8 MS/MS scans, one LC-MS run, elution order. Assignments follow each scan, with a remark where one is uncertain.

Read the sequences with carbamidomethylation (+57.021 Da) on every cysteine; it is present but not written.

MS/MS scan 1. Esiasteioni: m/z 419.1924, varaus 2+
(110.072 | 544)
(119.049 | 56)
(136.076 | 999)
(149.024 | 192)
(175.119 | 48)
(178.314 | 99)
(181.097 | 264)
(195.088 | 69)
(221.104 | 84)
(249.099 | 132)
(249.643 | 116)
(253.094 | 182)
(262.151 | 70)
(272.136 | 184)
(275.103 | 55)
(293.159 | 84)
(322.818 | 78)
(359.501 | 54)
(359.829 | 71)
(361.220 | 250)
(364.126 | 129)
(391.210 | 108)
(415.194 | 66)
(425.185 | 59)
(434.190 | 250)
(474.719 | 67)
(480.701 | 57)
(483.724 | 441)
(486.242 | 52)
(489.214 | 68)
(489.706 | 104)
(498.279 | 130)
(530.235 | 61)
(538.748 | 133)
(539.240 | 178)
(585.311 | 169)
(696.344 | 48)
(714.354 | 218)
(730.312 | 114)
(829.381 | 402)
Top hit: CDNLSTK
Match confidence: 35%
Measured neutral mass: 836.370 Da
Peaks accounted for: no ion series assigned

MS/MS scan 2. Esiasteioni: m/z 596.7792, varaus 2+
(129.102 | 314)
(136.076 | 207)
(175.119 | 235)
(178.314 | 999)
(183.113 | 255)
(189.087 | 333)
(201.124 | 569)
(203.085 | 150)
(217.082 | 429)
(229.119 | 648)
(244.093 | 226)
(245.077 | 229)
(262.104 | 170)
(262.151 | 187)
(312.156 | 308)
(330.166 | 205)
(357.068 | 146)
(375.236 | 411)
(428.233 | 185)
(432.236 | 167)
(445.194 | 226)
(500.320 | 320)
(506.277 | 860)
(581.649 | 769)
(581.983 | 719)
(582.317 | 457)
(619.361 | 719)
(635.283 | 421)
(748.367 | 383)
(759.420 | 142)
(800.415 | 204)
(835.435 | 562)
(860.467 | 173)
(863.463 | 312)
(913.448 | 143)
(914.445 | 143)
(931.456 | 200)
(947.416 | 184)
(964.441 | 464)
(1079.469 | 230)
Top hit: LDSELKNMQD
Match confidence: 99%
Modifications: none | Mass error: -0.3 ppm | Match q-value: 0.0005 | Measured neutral mass: 1191.544 Da
Peaks accounted for: 262.104: y2, 635.283: y5, 748.367: y6, 964.441: y8, 1079.469: y9, 229.119: b2, 445.194: b4, 800.415: b7, 931.456: b8, 244.093: y2-H2O, 245.077: y2-NH3, 947.416: y8-NH3, 913.448: b8-H2O, 201.124: a2, 312.156: internal SEL-H2O, 330.166: internal SEL, 914.445: b8-H2O 13C

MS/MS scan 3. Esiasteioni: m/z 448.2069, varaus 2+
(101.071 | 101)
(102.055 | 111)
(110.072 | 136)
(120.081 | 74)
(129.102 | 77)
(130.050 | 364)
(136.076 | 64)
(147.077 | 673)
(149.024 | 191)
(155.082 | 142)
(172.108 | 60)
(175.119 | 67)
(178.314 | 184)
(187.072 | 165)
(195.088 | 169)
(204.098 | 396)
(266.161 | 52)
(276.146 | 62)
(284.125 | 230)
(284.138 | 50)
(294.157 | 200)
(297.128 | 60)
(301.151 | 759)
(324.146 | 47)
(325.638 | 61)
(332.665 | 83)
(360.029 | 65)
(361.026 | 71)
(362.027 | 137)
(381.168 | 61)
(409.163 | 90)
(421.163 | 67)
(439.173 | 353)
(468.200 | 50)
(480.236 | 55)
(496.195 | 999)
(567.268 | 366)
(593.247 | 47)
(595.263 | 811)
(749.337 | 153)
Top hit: DWHGVPGQ
Match confidence: 99%
Modifications: none | Mass error: +0.9 ppm | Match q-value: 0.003 | Measured neutral mass: 894.399 Da
Peaks accounted for: 147.077: y1, 204.098: y2, 301.151: y3, 439.173: b3, 496.195: b4, 595.263: b5, 749.337: b7, 130.050: y1-NH3, 187.072: y2-NH3, 284.125: y3-NH3, 421.163: b3-H2O, 468.200: a4, 567.268: a5, 155.082: internal PG, 195.088: internal HG, 294.157: internal HGV, 324.146: internal WH, 381.168: internal WHG, 480.236: internal WHGV, 101.071: Imm-Q, 110.072: Imm-H

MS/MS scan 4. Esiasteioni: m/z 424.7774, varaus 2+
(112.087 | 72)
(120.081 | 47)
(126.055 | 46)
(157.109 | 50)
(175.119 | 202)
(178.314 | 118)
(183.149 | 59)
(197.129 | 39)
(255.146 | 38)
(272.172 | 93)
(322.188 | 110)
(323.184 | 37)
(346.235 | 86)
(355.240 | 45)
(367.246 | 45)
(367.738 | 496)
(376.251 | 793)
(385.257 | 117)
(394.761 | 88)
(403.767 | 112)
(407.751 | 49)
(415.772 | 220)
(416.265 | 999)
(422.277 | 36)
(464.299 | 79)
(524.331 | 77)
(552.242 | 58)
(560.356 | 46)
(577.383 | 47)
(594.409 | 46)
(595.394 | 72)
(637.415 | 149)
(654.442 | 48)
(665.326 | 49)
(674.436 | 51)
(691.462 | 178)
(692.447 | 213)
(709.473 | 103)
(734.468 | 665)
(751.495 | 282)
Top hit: PPLRLPR
Match confidence: 98%
Modifications: none | Mass error: +1.2 ppm | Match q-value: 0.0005 | Measured neutral mass: 847.540 Da
Peaks accounted for: 175.119: y1, 272.172: y2, 385.257: y3, 654.442: y5, 751.495: y6, 376.251: y6^2, 464.299: b4, 577.383: b5, 674.436: b6, 157.109: y1-H2O, 255.146: y2-NH3, 367.246: y3-H2O, 524.331: y4-NH3, 637.415: y5-NH3, 734.468: y6-NH3, 367.738: y6-NH3^2, 560.356: b5-NH3, 415.772: p-H2O^2, 416.265: p-NH3^2, 112.087: Imm-R-NH3

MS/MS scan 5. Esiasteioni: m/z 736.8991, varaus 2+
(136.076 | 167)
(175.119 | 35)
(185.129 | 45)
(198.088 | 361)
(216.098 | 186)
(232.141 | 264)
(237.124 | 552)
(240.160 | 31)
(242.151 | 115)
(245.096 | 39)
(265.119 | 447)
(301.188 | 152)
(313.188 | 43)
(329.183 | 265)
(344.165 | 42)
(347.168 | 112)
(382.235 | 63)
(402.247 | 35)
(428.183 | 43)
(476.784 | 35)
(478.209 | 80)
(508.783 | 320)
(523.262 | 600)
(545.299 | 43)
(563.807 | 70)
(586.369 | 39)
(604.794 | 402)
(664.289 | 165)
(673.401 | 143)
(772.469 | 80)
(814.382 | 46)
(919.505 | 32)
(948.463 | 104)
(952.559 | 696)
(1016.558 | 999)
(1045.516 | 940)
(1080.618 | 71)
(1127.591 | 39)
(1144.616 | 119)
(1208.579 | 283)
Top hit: [Carbamyl]-TALQPM[Oxidation]VSALNIR
Match confidence: 90%
Modifications: carbamylation on the N-terminus and oxidation on M6 | Mass error: +1.3 ppm | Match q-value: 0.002 | Measured neutral mass: 1471.784 Da
Peaks accounted for: 175.119: y1, 402.247: y3, 586.369: y5, 673.401: y6, 772.469: y7, 919.505: y8, 1016.558: y9, 508.783: y9^2, 1144.616: y10, 216.098: b2, 329.183: b3, 952.559: y9-CH4SO, 476.784: y9-CH4SO^2, 1080.618: y10-CH4SO, 1127.591: y10-NH3, 563.807: y10-H2O^2, 198.088: b2-H2O, 301.188: a3, 313.188: internal ALQ, 344.165: internal PM[Oxidation]V

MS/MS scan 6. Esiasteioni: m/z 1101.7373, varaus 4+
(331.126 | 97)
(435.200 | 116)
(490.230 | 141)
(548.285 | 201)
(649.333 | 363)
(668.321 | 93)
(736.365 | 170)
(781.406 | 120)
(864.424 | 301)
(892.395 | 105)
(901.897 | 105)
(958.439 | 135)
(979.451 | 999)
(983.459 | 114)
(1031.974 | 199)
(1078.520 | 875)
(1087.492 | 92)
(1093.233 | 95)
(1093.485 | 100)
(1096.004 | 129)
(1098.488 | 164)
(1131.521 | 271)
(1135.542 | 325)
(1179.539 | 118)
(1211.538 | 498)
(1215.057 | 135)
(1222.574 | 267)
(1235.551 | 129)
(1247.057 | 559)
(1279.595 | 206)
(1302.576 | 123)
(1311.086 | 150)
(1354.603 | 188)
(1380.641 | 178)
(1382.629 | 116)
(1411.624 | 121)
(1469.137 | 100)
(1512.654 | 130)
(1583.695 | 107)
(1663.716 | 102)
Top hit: RYN[Deamidated]LTSQDVGSGTSNNSQACAQFLEQYFHDSDLAQFM[Oxidation]R at M+1
Match confidence: 90%
Modifications: deamidation on N3 and oxidation on M37 | Measured neutral mass: 4402.920 Da (M+1 peak)
Peaks accounted for: 668.321: y5, 781.406: y6, 983.459: y8, 1098.488: y9, 1235.551: y10, 1382.629: y11, 901.897: y14^2, 958.439: y15^2, 1031.974: y16^2, 1096.004: y17^2, 1131.521: y18^2, 1211.538: y19^2, 1247.057: y20^2, 1311.086: y21^2, 1354.603: y22^2, 1411.624: y23^2, 435.200: b3, 548.285: b4, 649.333: b5, 736.365: b6, 864.424: b7, 979.451: b8, 490.230: b8^2, 1078.520: b9, 1135.542: b10, 1222.574: b11, 1279.595: b12, 1380.641: b13, 1087.492: y17-NH3^2, 1179.539: y19-CH4SO^2, 1215.057: y20-CH4SO^2, 1302.576: y21-NH3^2, 331.126: internal SQD

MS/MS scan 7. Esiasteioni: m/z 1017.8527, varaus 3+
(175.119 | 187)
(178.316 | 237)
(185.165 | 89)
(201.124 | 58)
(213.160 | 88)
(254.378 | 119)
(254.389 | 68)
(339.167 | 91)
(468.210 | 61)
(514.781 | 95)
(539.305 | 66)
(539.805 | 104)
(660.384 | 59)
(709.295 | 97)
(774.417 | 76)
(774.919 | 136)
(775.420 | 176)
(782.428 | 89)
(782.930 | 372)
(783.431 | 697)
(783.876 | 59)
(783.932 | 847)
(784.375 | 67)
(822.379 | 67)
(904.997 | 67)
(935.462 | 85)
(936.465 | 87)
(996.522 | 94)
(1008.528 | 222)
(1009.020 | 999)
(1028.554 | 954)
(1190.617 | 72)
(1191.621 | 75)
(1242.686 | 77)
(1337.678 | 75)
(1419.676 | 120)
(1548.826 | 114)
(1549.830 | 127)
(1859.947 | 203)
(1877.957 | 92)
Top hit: NLSSLESVQLDHN[Deamidated]QLETLPGDVFGALPR at M+1
Match confidence: 30%
Alternative assignments: N[Deamidated]LSSLESVQLDHNQLETLPGDVFGALPR at M+1 (15%); NLSSLESVQLDHNQ[Deamidated]LETLPGDVFGALPR at M+1 (10%); NLSSLESVQ[Deamidated]LDHNQLETLPGDVFGALPR at M+1 (5%)
Measured neutral mass: 3050.536 Da (M+1 peak)
Peaks accounted for for the first candidate: 175.119: y1, 660.384: y6, 1028.554: y10, 514.781: y10^2, 1242.686: y12, 783.876: b14^2, 784.375: b14^2 13C

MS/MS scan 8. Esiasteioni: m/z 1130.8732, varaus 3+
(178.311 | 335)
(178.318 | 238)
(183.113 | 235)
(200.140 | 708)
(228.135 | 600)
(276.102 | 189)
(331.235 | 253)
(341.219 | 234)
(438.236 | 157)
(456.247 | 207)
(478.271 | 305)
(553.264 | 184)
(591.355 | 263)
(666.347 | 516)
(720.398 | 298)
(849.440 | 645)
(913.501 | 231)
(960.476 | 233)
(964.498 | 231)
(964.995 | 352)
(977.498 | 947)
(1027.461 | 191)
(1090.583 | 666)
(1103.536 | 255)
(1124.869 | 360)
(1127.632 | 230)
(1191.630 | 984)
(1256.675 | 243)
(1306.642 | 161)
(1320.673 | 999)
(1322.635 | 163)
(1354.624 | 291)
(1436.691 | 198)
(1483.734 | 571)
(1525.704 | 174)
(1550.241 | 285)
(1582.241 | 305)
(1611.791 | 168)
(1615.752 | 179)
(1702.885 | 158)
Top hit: QVLDNLTM[Dioxidation]EKSDLEMQYETLQEELM[Oxidation]ALK
Match confidence: 50%
Alternative assignments: QVLDNLTMEKSDLEM[Dioxidation]QYETLQEELM[Oxidation]ALK (35%)
Measured neutral mass: 3389.598 Da
Peaks accounted for for the first candidate: 331.235: y3, 478.271: y4, 591.355: y5, 720.398: y6, 849.440: y7, 977.498: y8, 1090.583: y9, 1191.630: y10, 1320.673: y11, 1483.734: y12, 1611.791: y13, 1354.624: y22^2, 1525.704: y25^2, 1582.241: y26^2, 228.135: b2, 341.219: b3, 456.247: b4, 913.501: y8-CH4SO, 960.476: y8-NH3, 1127.632: y10-CH4SO, 1256.675: y11-CH4SO, 1550.241: y26-CH4SO^2, 438.236: b4-H2O, 553.264: b5-NH3, 666.347: b6-NH3, 1027.461: b17-NH3^2, 200.140: a2, 1124.869: p-H2O^3

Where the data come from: The sample material stems from Homo sapiens. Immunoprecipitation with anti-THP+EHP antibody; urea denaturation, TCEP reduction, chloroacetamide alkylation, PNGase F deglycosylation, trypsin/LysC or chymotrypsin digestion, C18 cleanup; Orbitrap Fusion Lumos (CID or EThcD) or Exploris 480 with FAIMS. Experimental condition: method: Orbitrap Fusion Lumos, trypsin digest, EThcD. Enzyme used for proteolysis: trypsin. Fragmentation | HCD.